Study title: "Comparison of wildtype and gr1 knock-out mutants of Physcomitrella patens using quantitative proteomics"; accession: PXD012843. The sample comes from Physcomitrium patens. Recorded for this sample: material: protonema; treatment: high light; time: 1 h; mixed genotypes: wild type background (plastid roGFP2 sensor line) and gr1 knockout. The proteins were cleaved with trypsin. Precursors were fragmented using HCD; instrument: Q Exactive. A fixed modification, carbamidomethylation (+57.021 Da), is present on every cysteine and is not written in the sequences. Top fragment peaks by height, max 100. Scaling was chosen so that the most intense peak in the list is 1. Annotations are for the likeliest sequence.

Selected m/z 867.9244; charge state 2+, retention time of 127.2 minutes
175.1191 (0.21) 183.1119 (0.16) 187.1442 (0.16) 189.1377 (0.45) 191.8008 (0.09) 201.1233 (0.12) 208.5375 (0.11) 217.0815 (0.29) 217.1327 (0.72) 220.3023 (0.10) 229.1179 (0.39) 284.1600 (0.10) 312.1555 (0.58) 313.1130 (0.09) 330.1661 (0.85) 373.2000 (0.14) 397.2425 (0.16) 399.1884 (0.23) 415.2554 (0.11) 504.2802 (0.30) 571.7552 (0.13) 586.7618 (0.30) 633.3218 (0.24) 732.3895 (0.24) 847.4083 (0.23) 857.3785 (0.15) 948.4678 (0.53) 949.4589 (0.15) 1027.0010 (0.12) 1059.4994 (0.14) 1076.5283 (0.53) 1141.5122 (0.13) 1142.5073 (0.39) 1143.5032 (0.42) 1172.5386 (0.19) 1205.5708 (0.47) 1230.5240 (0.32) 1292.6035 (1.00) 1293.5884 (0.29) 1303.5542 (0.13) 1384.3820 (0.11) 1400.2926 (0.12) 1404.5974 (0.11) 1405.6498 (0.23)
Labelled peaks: y1 +R = 175.1191 | y4 +SLE = 504.2802 | y5 +E = 633.3218 | y6 +V = 732.3895 | y7 +D = 847.4083 | y8 +T = 948.4678 | y9 +Q = 1076.5283 | y10 +E = 1205.5708 | y11 +S = 1292.6035 | b2 +ID = 229.1179 | b3 +T = 330.1661 | y9-NH3 = 1059.4994 | b3-H2O = 312.1555 | a2 = 201.1233 | internal DT = 217.0815
Top candidate: IDTLSEQTDVESLER
Reliability: high, 99%
Theoretical neutral mass: 1733.8319 Da
Mass error: +1.3 ppm
Explained intensity: 51%
Cleavages seen: 11 of 14
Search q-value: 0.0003
Neutral mass: 1733.834 Da
Order not shown by the fragments: I1-D2, S12-E14